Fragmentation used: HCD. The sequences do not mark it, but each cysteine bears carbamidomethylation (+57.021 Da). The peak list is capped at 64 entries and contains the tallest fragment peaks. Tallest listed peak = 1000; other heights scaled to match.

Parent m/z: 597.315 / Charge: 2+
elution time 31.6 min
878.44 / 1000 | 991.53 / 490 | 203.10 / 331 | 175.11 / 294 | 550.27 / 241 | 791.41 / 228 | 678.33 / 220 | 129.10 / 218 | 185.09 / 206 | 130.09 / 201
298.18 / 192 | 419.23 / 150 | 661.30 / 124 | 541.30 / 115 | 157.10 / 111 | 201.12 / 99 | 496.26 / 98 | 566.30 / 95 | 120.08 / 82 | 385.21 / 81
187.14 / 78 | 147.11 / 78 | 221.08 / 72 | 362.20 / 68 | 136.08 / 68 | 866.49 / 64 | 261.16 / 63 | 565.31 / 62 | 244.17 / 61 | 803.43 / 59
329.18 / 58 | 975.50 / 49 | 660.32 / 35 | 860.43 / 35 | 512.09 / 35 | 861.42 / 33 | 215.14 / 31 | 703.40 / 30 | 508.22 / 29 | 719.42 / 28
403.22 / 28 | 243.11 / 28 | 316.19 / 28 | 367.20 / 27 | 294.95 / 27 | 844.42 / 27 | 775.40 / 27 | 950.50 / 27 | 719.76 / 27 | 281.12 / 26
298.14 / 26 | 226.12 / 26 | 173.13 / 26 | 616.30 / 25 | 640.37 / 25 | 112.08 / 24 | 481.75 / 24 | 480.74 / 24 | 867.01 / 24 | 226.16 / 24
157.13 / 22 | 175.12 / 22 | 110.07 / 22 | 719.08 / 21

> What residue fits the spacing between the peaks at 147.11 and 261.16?
With a residue mass of 114.04, asparagine (N) matches the gap of 114.05.

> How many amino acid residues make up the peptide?
11 amino acid residues.

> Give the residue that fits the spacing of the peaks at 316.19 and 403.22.
The gap equals 87.03 and corresponds to serine (S), which has a residue mass of 87.03.

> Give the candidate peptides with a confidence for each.
TTISLQMGTNK
Confidence: confident, 99%

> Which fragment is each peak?
129.10 (y_1-H2O); 130.09 (y_1-NH3); 147.11 (y_1); 173.13 (internal-IS-CO); 175.11 (a_2); 185.09 (b_2-H2O); 187.14 (internal-TI-CO); 201.12 (internal-IS); 203.10 (b_2); 215.14 (internal-TI); 261.16 (y_2); 298.18 (b_3-H2O); 316.19 (b_3); 329.18 (internal-SLQ); 362.20 (y_3); 385.21 (b_4-H2O); 403.22 (b_4); 419.23 (y_4); 496.26 (y_9^2+); 550.27 (y_5); 660.32 (y_6-H2O); 661.30 (y_6-NH3); 678.33 (y_6); 775.40 (b_7); 791.41 (y_7); 860.43 (y_8-H2O); 861.42 (y_8-NH3); 878.44 (y_8); 991.53 (y_9)

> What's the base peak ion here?
That peak, m/z 878.44, is y_8: the last 8 residues (SLQMGTNK), charge 1+.

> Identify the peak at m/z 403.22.
Assignment for m/z 403.22: b_4, i.e. the first 4 residues (TTIS), charge 1+.